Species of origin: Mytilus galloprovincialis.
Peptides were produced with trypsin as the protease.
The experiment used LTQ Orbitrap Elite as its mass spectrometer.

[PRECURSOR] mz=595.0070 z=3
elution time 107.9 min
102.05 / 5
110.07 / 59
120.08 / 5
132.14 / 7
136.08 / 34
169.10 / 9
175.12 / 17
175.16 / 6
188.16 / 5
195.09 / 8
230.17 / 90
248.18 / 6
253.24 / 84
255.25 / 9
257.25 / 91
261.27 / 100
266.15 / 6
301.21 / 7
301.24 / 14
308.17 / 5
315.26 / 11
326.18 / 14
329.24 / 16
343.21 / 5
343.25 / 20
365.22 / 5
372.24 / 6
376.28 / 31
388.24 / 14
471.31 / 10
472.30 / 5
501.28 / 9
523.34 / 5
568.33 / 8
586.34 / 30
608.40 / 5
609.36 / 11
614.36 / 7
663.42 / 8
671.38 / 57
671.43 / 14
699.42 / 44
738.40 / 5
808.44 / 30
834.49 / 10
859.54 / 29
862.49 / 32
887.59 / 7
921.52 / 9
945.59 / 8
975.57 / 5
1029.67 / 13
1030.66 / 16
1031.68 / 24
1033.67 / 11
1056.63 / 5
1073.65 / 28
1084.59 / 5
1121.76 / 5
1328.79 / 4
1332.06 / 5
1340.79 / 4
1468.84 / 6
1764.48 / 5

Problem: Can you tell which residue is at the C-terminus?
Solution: R, that is, arginine.

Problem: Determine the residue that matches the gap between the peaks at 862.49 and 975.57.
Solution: With a residue mass of 113.08, leucine or isoleucine (L/I) matches the gap of 113.08.

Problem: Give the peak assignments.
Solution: {"imm H": 110.07, "imm Y": 136.08, "y1": 175.12, "whole tag": 230.17, "int(IHG)": 308.17, "y3-NH3": 326.18, "y3": 343.21, "b2": 388.24, "y5": 501.28, "b4-H2O": 568.33, "b4": 586.34, "y6": 614.36, "y7": 671.38, "a5": 671.43, "b5": 699.42, "y8": 808.44, "a6": 834.49, "b6": 862.49, "y9": 921.52, "b7": 975.57, "y10": 1084.59}

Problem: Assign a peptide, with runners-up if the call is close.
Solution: [+229.1629]-GTPTLYIHGLSAPAR, 0.99

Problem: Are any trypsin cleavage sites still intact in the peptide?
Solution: No, none.

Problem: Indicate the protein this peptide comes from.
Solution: Glutathione S-transferase (MGAL_10B047870, A0A8B6H6E0), residues 30 to 44; the same sequence is also encoded elsewhere (other genes: 1).

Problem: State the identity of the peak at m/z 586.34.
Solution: Peak m/z 586.34 -> b4: the first 4 residues (GTPT), charge 1+.

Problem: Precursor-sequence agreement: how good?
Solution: The calculated m/z comes out at 595.0070, for an error of 0.0 ppm.